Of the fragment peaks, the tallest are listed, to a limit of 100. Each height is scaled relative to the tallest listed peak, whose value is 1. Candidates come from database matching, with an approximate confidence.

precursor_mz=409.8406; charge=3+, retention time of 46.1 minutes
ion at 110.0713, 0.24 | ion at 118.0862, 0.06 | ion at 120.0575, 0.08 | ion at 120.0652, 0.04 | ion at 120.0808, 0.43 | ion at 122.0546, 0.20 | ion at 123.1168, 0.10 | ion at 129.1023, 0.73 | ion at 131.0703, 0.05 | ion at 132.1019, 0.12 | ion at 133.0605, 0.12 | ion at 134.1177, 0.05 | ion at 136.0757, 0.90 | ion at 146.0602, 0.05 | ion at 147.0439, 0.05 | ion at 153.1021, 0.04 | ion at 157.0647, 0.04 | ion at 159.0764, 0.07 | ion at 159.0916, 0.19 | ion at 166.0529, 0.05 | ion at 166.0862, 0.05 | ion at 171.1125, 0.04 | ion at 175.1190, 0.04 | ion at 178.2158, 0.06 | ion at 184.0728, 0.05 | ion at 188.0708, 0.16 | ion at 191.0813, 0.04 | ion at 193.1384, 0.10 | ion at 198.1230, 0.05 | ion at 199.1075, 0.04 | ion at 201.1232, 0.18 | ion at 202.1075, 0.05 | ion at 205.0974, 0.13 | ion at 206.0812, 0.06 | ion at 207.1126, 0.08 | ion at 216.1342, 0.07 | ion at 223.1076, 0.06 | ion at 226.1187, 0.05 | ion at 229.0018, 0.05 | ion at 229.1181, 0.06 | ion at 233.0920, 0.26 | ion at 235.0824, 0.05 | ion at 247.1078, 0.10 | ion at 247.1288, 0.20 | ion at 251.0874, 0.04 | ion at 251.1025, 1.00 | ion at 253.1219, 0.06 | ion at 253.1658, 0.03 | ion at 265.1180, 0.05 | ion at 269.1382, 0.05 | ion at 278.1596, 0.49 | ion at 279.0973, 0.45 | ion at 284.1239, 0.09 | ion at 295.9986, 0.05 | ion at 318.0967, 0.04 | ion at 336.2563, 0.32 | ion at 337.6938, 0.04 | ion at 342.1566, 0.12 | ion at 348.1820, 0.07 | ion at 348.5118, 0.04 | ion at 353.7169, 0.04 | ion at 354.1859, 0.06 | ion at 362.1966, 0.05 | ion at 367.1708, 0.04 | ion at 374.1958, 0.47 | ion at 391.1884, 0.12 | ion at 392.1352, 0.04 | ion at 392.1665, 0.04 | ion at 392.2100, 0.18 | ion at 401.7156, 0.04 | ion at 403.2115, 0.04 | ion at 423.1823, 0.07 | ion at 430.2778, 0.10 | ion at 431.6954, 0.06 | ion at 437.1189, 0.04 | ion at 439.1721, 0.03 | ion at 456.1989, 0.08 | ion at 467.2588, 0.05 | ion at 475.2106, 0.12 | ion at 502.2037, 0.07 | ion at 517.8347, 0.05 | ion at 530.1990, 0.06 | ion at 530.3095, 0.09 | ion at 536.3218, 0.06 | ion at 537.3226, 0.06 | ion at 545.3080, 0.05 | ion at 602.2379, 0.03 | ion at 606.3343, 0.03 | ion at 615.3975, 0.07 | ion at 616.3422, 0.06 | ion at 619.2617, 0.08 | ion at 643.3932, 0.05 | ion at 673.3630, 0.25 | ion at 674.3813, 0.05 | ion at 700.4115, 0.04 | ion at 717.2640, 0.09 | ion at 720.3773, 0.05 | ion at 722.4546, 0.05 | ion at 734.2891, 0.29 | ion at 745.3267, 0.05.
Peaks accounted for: 205.0974: y1 +W, 342.1566: y2 +H, 456.1989: y3 +N, 619.2617: y4 +Y, 734.2891: y5 +D, 431.6954: y6++ +K, 475.2106: y7++ +S, 279.0973: b2 +DY, 439.1721: y3-NH3, 602.2379: y4-NH3, 717.2640: y5-NH3, 423.1823: y6-NH3++, 251.1025: a2, 530.1990: int. DYNH, 110.0713: immonium H, 136.0757: immonium Y, 159.0916: immonium W
Possible identities:
1. DYSKDYNHW 0.99
Mass error: +0.6 ppm
Explained intensity: 33%
Bonds covered: 7 of 8
Source protein: Carbamoyl-phosphate synthase [ammonia], mitochondrial (CPS1, P31327)
Position in protein: 135-143
Taxon: Homo sapiens

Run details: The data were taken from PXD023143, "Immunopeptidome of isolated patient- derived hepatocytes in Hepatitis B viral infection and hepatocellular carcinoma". The sample was taken from Homo sapiens. Experimental condition: extract: HLA-I bound peptides (immunoprecipitation). No protease digestion was performed before the peptides were measured. Measured on Orbitrap Fusion Lumos (HCD).